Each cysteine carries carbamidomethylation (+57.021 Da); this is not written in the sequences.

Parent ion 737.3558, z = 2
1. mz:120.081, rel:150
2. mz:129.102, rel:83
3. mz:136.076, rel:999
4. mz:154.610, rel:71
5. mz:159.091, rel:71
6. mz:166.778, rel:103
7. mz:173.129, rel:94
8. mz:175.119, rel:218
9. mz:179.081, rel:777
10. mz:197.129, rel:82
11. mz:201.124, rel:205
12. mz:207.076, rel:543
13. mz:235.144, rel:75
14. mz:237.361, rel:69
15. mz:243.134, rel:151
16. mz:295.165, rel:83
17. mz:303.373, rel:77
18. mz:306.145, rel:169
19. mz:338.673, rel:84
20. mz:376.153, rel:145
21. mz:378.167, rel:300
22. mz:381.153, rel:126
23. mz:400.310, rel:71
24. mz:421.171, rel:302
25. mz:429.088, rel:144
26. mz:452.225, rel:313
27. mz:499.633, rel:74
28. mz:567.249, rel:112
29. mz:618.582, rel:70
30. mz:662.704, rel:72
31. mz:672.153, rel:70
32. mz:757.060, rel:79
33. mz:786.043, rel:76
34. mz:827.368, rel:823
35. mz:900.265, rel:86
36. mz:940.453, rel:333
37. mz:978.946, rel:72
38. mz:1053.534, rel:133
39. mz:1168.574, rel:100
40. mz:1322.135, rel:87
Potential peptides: {"[Carbamyl]-YVDILPYDYNR": 0.99}
Modifications: carbamylation on the N-terminus
Calculated mass: 1472.6936 Da
Mass error: +2.3 ppm
Intensity explained: 65%
Bond coverage: 8 of 10
Measured neutral mass: 1472.697 Da
Order not fixed by the main ion series: P6-Y7, Y9-N10
Matched peaks: y1 +R 175.119, y3 +YN 452.225, y4 +D 567.249, y6 +PY 827.368, y7 +L 940.453, y8 +I 1053.534, y9 +D 1168.574, b1 +[Carbamyl]-Y 207.076, b2 +V 306.145, b3 +D 421.171, a1 179.081, internal PYD 376.153, imm(Y) 136.076

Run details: Source species: Homo sapiens. Sample conditions: clinical group: histologically normal; time: adult; material: CD4+ T cells; extract: basic reversed-phase peptide fractionation; method: basic reversed-phase fractionation, LTQ Orbitrap Velos; fraction: 12. Proteolysis was carried out with trypsin. Fragmentation = HCD.